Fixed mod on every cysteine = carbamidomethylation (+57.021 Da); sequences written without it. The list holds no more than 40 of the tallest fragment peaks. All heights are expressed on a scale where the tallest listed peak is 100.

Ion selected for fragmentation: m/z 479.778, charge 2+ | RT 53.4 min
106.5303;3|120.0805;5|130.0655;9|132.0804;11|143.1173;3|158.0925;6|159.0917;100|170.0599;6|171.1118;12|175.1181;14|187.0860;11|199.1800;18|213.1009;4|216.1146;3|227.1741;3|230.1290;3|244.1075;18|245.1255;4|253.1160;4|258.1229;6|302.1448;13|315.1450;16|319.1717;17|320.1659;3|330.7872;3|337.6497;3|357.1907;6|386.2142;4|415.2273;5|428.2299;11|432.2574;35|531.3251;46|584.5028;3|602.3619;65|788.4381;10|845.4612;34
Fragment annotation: 143.1173 is a2; 158.0925 is y1-NH3; 159.0917 is immonium W; 171.1118 is b2; 175.1181 is y1; 216.1146 is internal-GW-CO; 230.1290 is internal-WA-CO; 244.1075 is internal-GW; 245.1255 is y2-NH3; 258.1229 is internal-WA; 302.1448 is y3-NH3; 315.1450 is internal-GWA; 319.1717 is y3; 357.1907 is b3; 386.2142 is y7-NH3 2+; 415.2273 is y4-NH3; 428.2299 is b4; 432.2574 is y4; 531.3251 is y5; 602.3619 is y6; 788.4381 is y7; 845.4612 is y8
Possible sequences:
#1 LGWAVIGSR (0.99)
Calculated mass: 957.5396 Da; Bond coverage: 7 of 8; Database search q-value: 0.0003

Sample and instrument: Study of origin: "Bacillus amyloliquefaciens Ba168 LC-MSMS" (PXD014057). Sample organism: Bacillus amyloliquefaciens. Shotgun proteomic profiling of the secreted proteins of the biocontrol strain Bacillus amyloliquefaciens Ba168 to identify antimicrobial proteins active against apple blue mold (Penicillium expansum). A single culture supernatant protein sample was analysed; no comparative groups. Culture supernatant proteins precipitated with ammonium sulfate, FASP digestion with trypsin, C18 desalting; nanoLC-MS/MS on C18 (60 min gradient) with Q Exactive, positive mode, data-dependent top10 HCD. For digestion, trypsin was used. Spectra from Q Exactive.